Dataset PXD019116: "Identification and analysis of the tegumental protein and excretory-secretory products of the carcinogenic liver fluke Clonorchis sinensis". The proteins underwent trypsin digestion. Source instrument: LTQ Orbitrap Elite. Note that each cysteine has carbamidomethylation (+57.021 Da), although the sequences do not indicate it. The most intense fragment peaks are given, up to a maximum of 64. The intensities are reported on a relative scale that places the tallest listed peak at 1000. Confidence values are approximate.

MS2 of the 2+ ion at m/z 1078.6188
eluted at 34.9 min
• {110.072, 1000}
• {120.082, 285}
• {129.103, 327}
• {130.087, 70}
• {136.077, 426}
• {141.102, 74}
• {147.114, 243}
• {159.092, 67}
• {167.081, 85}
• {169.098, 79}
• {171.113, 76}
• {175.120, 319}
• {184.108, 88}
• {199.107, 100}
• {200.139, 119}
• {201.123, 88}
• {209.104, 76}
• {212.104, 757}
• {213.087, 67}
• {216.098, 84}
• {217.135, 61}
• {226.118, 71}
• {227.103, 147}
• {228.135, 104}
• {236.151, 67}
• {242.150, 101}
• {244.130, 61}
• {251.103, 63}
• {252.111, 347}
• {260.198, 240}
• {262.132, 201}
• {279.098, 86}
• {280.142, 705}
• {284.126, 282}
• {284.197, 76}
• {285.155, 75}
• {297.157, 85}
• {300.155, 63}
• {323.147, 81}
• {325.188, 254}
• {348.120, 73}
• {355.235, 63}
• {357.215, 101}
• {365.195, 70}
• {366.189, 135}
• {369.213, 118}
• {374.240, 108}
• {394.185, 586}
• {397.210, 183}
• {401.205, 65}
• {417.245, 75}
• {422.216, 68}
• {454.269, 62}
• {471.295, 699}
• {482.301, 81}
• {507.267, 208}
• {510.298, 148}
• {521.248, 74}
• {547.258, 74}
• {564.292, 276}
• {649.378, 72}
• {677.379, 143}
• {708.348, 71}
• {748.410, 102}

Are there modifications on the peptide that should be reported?
No reportable modification.

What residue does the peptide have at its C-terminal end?
Lysine, written K.

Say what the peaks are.
| m/z | ion |
|---|---|
| 147.114 | y1 |
| 260.198 | y2 |
| 374.240 | y3 |
| 471.295 | y4 |
| 280.142 | b3 |
| 394.185 | b4 |
| 507.267 | b5 |
| 564.292 | b6 |
| 677.379 | b7 |
| 748.410 | b8 |
| 129.103 | y1-H2O |
| 130.087 | y1-NH3 |
| 357.215 | y3-NH3 |
| 454.269 | y4-NH3 |
| 262.132 | b3-H2O |
| 366.189 | a4 |
| 649.378 | a7 |
| 171.113 | int IG |
| 184.108 | int PN-CO |
| 199.107 | int TP |
| 200.139 | int NI-CO |
| 209.104 | int AH |
| 212.104 | int PN |
| 227.103 | int PE |
| 228.135 | int NI |
| 242.150 | int GIA |
| 252.111 | int HN |
| 284.126 | int PEG |
| 284.197 | int IGI |
| 285.155 | int NIG |
| 300.155 | int AID |
| 323.147 | int AHN |
| 325.188 | int PNI |
| 355.235 | int IGIA |
| 365.195 | int HNI |
| 397.210 | int PEGL |
| 401.205 | int AIDT |
| 422.216 | int HNIG |
| 510.298 | int PEGLL |
| 110.072 | Imm-H |

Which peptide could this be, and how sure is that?
AAHNIGIAIDTPEGLLVPNIK
Certainty: very high

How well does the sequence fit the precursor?
The m/z calculates to 1078.6073, so the error is +10.6 ppm.

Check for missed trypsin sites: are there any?
It has none.

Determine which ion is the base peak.
The ion Imm-H accounts for m/z 110.072: the immonium ion of histidine.

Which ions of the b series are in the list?
b3, b4, b5, b6, b7 and b8.